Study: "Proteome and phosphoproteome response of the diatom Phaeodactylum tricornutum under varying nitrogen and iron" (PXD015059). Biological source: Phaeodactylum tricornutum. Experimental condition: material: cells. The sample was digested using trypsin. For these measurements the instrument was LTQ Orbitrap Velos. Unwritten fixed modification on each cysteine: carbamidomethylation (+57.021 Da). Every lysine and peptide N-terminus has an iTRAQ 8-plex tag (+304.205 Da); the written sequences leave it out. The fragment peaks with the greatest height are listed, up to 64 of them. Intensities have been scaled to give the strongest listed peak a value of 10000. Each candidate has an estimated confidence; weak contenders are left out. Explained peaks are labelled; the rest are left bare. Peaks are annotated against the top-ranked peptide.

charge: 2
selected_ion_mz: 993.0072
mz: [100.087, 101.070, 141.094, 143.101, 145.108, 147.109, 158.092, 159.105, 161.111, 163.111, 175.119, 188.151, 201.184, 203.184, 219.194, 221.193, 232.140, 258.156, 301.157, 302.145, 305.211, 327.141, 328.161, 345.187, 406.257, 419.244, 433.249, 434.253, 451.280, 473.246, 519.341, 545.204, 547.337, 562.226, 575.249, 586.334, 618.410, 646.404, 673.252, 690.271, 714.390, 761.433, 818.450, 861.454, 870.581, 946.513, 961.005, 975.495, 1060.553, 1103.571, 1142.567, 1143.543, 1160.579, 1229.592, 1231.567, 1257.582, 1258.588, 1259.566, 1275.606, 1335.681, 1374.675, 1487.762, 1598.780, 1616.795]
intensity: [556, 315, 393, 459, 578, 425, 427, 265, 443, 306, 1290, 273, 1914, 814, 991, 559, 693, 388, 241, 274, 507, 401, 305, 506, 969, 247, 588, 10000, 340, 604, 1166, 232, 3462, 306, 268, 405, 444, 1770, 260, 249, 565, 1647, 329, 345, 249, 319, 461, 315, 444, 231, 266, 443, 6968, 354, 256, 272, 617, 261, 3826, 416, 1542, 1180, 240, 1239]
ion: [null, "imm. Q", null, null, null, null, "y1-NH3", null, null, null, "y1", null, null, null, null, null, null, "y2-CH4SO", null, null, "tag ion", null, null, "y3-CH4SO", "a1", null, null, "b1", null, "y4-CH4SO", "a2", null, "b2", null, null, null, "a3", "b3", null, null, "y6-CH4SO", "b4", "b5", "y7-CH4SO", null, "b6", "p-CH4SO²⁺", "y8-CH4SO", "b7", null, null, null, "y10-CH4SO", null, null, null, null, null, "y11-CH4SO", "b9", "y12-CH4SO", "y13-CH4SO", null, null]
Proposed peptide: EIVN(deam)GQNFQIQSM(ox)R, probability 99%
Modifications: deamidation on N4 and oxidation on M13
Formula: C77[13C]7H137N24[15N]O28S
Precursor mass error: +0.4 ppm
Backbone bonds with an ion: 9 of 13
Source protein: DUF305 domain-containing protein (PTTT1_LOCUS18377, A0A8J9T428)
Measured neutral mass: 1984.000 Da
Order not shown by the fragments: F8-Q9, I10-M13